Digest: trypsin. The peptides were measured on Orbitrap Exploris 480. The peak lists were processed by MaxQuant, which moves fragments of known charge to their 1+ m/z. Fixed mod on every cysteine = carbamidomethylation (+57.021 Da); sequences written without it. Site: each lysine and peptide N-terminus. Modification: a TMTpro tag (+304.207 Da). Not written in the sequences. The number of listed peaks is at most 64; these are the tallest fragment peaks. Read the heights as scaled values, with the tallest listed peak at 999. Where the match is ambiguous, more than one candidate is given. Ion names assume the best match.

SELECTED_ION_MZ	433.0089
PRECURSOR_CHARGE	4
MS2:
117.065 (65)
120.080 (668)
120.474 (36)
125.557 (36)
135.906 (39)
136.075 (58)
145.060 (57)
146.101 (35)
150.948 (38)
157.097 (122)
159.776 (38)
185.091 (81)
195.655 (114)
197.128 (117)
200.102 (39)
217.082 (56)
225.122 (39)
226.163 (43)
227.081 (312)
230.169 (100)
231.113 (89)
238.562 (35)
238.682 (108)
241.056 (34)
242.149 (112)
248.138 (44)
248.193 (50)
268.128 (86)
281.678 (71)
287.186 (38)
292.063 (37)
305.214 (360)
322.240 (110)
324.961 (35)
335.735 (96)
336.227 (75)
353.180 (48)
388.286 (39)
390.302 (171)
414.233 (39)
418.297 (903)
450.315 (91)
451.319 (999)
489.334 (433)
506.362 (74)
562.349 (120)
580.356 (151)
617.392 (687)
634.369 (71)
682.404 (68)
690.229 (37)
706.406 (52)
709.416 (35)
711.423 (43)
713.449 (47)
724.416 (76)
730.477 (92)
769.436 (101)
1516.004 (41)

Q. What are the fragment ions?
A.
451.319 y1
226.163 y1++
580.356 y2
724.416 y4
418.297 b1
489.334 b2
617.392 b3
730.477 b4
562.349 y2-H2O
281.678 y2-H2O++
706.406 y4-H2O
713.449 b4-NH3
390.302 a1
117.065 int(GS-CO)
145.060 int(GS)
200.102 int(AQ)
217.082 int(SE)
242.149 int(QI)
120.080 imm F
305.214 whole tag

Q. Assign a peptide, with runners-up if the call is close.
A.
  IAQIQFGSEK - confident

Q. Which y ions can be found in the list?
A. y1, y2 and y4.

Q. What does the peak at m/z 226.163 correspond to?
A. m/z 226.163 is assigned as y1++, that is, the last residue (K), charge 2+.

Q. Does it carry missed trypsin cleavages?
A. No, none.